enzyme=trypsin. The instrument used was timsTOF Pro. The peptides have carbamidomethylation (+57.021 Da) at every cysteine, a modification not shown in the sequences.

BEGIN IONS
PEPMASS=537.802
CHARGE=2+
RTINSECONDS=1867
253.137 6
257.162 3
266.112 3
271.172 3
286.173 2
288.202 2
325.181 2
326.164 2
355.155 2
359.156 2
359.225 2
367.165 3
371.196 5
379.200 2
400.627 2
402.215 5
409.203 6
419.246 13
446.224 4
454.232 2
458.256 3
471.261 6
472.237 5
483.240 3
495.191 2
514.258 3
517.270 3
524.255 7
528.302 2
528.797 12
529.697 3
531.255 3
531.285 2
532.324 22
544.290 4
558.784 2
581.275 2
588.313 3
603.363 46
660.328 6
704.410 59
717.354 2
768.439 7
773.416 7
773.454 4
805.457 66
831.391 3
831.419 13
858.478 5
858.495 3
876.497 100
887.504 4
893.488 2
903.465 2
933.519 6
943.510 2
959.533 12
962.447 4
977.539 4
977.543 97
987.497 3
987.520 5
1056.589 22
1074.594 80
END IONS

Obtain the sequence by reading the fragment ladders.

The precursor is at m/z 537.802, its charge is 2+, and its neutral mass is 1073.589 Da.

y ladder (C-terminus first), start = water + proton (19.018):
y2 288.202: +269.184 = a gap (could be L/I + R, in either order)
y3 419.246: +131.044 = M
y4 532.324: +113.078 = L/I
y5 603.363: +71.039 = A
y6 704.410: +101.047 = T
y7 805.457: +101.047 = T
y8 876.497: +71.040 = A
y9 977.543: +101.046 = T
Gap between the last y ion and the whole peptide (MH+): 97.05 = P

Start at 1.007 (a proton) and follow the b series from the N-terminus:
b 371.196: +370.189 = a stretch of undetermined residues
b 472.237: +101.041 = T

From these steps alone: PTATTALM{269.184}. Each L may be isoleucine.

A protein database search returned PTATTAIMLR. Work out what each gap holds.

The gap of 269.184 is LR, calculated 269.185.
Whole peptide: calculated 1073.590 Da, measured 1073.589.

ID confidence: 99%
Peaks accounted for:
288.202	y_2
419.246	y_3
532.324	y_4
603.363	y_5
704.410	y_6
805.457	y_7
876.497	y_8
977.543	y_9
371.196	b_4
472.237	b_5
271.172	y_2-NH3
402.215	y_3-NH3
959.533	y_9-H2O
454.232	b_5-H2O
528.797	parent-H2O++
1074.594	parent
286.173	int TAI